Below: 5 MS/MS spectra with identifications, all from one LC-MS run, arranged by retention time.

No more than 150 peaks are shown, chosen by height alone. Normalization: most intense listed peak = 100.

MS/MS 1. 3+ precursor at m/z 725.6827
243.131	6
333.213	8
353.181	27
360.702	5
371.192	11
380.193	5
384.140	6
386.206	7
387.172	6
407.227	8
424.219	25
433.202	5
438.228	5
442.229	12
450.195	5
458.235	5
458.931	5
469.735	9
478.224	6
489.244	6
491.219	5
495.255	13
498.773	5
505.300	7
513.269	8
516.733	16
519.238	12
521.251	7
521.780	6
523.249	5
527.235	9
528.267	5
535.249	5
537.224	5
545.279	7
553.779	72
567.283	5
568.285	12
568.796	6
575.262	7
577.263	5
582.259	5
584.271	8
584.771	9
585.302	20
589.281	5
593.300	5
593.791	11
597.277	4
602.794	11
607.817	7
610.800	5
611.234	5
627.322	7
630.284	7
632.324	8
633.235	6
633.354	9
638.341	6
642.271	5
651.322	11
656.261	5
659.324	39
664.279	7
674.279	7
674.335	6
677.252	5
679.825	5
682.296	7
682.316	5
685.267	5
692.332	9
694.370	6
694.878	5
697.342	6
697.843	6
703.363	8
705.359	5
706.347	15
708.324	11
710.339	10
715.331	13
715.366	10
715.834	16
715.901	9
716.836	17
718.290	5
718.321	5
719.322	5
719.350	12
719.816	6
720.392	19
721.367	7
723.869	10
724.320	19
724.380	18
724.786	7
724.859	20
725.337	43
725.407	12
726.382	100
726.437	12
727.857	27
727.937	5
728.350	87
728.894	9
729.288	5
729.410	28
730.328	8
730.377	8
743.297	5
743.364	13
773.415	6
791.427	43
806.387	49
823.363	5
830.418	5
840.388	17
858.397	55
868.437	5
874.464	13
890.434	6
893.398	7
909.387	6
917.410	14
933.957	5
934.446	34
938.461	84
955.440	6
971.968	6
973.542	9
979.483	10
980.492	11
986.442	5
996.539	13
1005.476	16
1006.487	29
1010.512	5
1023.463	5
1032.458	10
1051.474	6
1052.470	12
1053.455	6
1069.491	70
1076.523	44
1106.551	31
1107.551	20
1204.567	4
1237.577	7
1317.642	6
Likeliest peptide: IAQGSQSADPNPAM(+15.99)ASQTASVK
Conf.: very high, 99%
Labelled peaks:
mz,ion
333.213,y3
505.300,y5
633.354,y6
720.392,y7
360.702,y7^2
791.427,y8
938.461,y9
469.735,y9^2
1106.551,y11
553.779,y11^2
610.800,y12^2
1317.642,y13
659.324,y13^2
716.836,y14^2
585.302,b6
743.364,b8
858.397,b9
955.440,b10
1069.491,b11
1237.577,b13
703.363,y7-17
773.415,y8-18
874.464,y9-64
521.780,y11-64^2
708.324,y14-17^2
353.181,b4-17
567.283,b6-18
840.388,b9-18
1051.474,b11-18
1052.470,b11-17
380.193,internal PNPA
387.172,internal PAM(+15.99)A
1107.551,y11+i

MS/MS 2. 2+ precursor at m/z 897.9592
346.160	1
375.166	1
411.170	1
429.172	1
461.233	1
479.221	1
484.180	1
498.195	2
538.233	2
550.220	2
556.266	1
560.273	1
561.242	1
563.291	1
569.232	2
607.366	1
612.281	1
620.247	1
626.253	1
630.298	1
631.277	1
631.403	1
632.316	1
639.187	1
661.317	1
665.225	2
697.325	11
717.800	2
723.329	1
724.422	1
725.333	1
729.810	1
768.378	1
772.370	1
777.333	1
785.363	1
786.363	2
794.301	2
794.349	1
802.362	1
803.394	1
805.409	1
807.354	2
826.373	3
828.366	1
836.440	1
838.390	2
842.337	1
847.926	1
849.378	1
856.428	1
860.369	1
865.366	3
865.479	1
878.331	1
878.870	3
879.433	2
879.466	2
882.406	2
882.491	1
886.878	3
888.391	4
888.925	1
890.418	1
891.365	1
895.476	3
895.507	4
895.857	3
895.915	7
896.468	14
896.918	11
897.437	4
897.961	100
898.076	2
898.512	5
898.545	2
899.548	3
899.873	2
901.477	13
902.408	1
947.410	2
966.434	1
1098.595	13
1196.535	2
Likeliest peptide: ASHDSAKPPGSEPIVFR
Conf.: high, 90%
Labelled peaks:
mz,ion
631.403,y5
1098.595,y10
498.195,b5
569.232,b6
697.325,b7
897.961,precursor^2

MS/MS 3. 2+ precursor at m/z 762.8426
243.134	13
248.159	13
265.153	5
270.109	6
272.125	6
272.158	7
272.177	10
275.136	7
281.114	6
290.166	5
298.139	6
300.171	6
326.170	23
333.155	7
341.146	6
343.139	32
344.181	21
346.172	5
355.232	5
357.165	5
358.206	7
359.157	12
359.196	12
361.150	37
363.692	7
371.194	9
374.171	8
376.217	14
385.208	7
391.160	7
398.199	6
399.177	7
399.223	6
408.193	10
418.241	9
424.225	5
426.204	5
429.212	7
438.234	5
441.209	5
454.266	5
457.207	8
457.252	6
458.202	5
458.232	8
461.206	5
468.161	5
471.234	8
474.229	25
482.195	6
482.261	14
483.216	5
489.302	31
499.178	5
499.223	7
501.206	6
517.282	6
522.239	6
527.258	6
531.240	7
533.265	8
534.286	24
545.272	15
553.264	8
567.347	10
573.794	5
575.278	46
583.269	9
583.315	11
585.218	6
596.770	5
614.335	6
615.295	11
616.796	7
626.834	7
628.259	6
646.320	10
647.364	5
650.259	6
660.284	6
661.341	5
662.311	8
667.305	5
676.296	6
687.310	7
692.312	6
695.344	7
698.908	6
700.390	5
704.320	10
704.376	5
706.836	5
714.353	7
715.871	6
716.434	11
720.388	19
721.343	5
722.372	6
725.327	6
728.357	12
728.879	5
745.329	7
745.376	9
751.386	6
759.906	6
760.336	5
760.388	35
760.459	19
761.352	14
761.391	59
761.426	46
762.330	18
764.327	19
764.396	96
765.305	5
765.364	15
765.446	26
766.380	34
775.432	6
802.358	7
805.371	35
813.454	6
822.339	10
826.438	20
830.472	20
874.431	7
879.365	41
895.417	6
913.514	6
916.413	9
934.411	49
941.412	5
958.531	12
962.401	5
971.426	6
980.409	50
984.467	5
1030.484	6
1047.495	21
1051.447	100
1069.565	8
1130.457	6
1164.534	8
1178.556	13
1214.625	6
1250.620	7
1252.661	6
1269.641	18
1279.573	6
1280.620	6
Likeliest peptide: SSWIATGC(+57.02)EDGSVR
Conf.: very high, 99%
Labelled peaks:
mz,ion
418.241,y4
533.265,y5
662.311,y6
822.339,y7
879.365,y8
980.409,y9
1051.447,y10
1164.534,y11
361.150,b3
474.229,b4
545.272,b5
646.320,b6
962.401,y9-18
482.195,y9-17^2
343.139,b3-18
527.258,b5-18
333.155,a3
359.157,internal DGSV

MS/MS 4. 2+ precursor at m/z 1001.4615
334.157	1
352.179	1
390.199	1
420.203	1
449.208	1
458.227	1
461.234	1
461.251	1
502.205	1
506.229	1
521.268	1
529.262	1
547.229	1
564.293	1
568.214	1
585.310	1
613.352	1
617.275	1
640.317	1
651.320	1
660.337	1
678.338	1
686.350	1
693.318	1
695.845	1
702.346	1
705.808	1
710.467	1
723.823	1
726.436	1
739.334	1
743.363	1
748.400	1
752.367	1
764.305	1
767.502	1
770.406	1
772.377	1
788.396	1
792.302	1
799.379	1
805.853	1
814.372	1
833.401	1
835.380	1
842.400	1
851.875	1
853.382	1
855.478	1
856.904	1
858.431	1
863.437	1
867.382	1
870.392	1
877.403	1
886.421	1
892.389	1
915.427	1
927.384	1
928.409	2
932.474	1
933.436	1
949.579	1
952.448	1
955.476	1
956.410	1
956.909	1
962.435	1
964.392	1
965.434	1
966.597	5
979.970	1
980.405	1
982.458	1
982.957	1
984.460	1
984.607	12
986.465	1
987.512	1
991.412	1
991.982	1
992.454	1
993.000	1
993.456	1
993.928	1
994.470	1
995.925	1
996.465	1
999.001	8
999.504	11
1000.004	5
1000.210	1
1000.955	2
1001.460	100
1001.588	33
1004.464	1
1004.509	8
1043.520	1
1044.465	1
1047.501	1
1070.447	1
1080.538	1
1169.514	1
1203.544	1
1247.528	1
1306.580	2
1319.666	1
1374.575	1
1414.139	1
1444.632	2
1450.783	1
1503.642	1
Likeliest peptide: WLTASHHVDFDTMAGADK
Conf.: high, 90%
Labelled peaks:
mz,ion
390.199,y4
461.234,y5
693.318,y7
1070.447,y10
1169.514,y11
1306.580,y12
851.875,y16^2
833.401,b7
932.474,b8
1047.501,b9
835.380,b15^2
928.409,b17^2
678.338,b6-18
992.454,precursor-18^2
1001.460,precursor^2

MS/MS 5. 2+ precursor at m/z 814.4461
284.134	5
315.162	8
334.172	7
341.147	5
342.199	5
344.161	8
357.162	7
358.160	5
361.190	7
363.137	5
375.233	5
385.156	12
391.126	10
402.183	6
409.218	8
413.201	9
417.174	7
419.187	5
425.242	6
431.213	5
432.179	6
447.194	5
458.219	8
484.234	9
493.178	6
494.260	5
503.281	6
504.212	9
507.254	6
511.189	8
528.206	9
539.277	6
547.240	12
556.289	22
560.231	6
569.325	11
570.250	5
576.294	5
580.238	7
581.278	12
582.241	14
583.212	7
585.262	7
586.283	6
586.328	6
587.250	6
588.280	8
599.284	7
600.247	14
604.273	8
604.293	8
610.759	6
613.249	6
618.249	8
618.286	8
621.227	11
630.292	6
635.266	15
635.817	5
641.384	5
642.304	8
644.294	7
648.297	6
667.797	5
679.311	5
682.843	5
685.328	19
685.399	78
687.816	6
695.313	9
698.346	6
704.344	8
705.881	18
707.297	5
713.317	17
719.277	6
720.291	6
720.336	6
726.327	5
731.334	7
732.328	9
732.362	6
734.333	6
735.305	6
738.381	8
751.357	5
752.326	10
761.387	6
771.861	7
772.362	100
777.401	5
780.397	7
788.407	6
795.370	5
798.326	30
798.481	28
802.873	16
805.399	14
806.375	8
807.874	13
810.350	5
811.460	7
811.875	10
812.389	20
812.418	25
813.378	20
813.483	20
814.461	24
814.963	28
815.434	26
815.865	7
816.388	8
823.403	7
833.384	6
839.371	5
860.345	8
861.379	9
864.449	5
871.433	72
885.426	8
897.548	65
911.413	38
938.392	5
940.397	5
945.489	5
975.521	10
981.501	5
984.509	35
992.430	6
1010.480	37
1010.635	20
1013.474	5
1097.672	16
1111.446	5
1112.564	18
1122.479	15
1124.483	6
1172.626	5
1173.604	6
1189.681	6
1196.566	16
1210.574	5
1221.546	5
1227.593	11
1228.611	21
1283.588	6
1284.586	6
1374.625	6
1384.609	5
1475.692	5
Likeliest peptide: EIC(+57.02)QSIVIPNVSLR
Conf.: high, 90%
Labelled peaks:
mz,ion
375.233,y3
685.399,y6
798.481,y7
897.548,y8
1010.635,y9
1097.672,y10
618.249,b5
731.334,b6
385.156,b3-18
600.247,b5-18
713.317,b6-18
812.389,b7-18
Probably mixed in: ELTSWVIYSEEDR [z=2] - y3 419.187, b4 431.213, y5 635.266, y6 798.326, y7 911.413, y8 1010.480, y10 1283.588

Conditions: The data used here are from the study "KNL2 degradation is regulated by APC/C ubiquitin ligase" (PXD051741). Species of origin: Arabidopsis thaliana. Experimental condition: extract: IgG bead affinity purification, in-gel tryptic digest. Peptides were generated by digestion with trypsin. Instrument used: maXis.